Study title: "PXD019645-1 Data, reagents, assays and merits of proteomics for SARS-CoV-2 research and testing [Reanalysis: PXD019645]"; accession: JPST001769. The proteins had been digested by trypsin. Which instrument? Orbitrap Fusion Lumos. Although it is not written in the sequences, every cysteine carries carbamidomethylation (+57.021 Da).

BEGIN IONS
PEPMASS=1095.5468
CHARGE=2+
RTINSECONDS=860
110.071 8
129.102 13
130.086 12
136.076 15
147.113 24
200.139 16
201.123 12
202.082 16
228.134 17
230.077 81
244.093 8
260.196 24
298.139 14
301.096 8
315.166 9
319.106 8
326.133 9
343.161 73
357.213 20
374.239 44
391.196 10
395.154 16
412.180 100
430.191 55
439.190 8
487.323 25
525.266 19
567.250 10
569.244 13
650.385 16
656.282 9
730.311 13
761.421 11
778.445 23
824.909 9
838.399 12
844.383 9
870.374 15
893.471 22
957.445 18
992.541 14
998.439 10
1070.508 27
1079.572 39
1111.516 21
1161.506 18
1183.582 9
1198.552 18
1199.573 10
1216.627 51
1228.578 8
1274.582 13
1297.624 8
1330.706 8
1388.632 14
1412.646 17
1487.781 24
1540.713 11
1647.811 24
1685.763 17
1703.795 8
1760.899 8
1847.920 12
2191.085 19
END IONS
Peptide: NDLSICGTLHSVDQYLNIK (99%)
Elemental formula: C94H152N26O32S; Precursor error: +0.2 ppm; Explained intensity: 77%; Backbone bonds with an ion: 15 of 18; Neutral mass: 2189.079 Da
Labelled peaks: b4-18 (412.180) | b2 (230.077) | b3 (343.161) | b4 (430.191) | y10 (1216.627) | y3 (374.239) | y9 (1079.572) | y4 (487.323) | y1 (147.113) | y2 (260.196) | y14 (1647.811) | y13 (1487.781) | y6 (778.445) | y7 (893.471) | b10 (1111.516) | y3-17 (357.213) | b5-18 (525.266) | b11 (1198.552) | b15-18 (1685.763) | int LN (228.134) | b13 (1412.646) | y5 (650.385) | int LN-28 (200.139) | a2 (202.082) | Imm-Y (136.076) | y8 (992.541) | y1-18 (129.102) | y16 (1847.920) | y1-17 (130.086) | int LS (201.123) | b14 (1540.713) | y6-17 (761.421) | int YLN (391.196) | a3 (315.166) | b3-17 (326.133) | int CGT (319.106) | int CGT-18 (301.096) | int HSVD (439.190) | b12 (1297.624) | int DQ (244.093) | y15 (1760.899) | Imm-H (110.071)